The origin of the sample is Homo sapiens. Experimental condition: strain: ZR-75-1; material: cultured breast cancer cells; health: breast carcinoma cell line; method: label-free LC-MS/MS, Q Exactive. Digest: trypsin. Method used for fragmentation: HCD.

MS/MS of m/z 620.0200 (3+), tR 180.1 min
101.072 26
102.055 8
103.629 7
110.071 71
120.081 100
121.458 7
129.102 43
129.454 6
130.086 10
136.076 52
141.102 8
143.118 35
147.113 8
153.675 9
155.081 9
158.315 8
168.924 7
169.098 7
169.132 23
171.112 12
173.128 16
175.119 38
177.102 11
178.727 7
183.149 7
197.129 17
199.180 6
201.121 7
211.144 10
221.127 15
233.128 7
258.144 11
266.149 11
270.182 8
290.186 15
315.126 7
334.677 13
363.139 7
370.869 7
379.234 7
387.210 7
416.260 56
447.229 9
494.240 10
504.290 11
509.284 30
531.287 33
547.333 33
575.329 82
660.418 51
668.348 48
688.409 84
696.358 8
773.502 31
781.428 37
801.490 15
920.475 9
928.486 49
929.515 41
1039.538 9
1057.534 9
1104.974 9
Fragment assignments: imm Q (101.072), imm H (110.071), imm F (120.081), imm Y (136.076), y1 (175.119), y4^2+ (266.149), y5^2+ (334.677), y3 (416.260), b4 (504.290), y4 (531.287), a5 (547.333), b5 (575.329), a6 (660.418), y5 (668.348), b6 (688.409), a7 (773.502), y6 (781.428), b7 (801.490), y7 (928.486), y8-17 (1039.538)
Best hit: RLAYAIIQFLHDQLR via the M+1 peak (moderate, 80%) / RLAYAIIQ(deam)FLHDQLR (very low, 10%)
Source protein: Small glutamine-rich tetratricopeptide repeat-containing protein alpha (SGTA, O43765)
Species: Homo sapiens